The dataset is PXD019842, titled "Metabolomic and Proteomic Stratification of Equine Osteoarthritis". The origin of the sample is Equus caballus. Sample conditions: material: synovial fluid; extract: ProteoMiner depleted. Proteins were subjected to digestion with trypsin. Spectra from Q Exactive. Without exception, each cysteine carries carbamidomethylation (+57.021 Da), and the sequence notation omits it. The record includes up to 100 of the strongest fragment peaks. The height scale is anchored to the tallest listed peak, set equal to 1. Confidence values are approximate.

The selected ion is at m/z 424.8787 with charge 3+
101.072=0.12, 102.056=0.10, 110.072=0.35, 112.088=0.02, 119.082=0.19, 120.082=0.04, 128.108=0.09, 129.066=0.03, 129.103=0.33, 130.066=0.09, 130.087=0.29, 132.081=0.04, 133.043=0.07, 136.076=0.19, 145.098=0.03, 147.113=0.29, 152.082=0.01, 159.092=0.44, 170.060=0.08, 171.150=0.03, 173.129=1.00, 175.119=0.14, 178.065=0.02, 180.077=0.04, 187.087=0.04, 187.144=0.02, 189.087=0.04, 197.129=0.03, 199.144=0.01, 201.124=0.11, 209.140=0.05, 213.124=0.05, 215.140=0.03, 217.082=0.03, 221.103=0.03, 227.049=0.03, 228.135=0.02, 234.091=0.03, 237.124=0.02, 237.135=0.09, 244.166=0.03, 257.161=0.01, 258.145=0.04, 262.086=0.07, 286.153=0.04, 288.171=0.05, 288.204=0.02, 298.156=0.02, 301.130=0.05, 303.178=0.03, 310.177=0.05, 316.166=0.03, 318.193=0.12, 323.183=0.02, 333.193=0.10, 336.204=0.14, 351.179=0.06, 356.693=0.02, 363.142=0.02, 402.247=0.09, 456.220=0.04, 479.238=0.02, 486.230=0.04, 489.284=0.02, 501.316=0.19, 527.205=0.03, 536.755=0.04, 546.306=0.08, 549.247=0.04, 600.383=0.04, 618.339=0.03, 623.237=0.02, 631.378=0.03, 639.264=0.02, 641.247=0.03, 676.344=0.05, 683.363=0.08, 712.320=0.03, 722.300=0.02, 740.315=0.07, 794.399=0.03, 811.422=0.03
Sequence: SLTCQHGGVWK [confident]
Modifications: only the fixed ones
Molecular formula: C55H85N17O16S
Precursor mass error: +4.8 ppm
Share of listed intensity explained: 56%
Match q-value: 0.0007
Species: Equus caballus
Precursor neutral mass: 1271.614 Da
Labelled peaks: 147.113 = y1 | 333.193 = y2 | 489.284 = y4 | 546.306 = y5 | 683.363 = y6 | 811.422 = y7 | 486.230 = y8^2 | 536.755 = y9^2 | 201.124 = b2 | 129.103 = y1-18 | 130.087 = y1-17 | 316.166 = y2-17 | 794.399 = y7-17 | 173.129 = a2 | 187.144 = int LT-28 | 197.129 = int LT-18 | 215.140 = int LT | 234.091 = int TC-28 | 262.086 = int TC | 351.179 = int HGGV | 527.205 = int TCQH | 101.072 = Imm-Q | 110.072 = Imm-H | 133.043 = Imm-C(cam) | 159.092 = Imm-W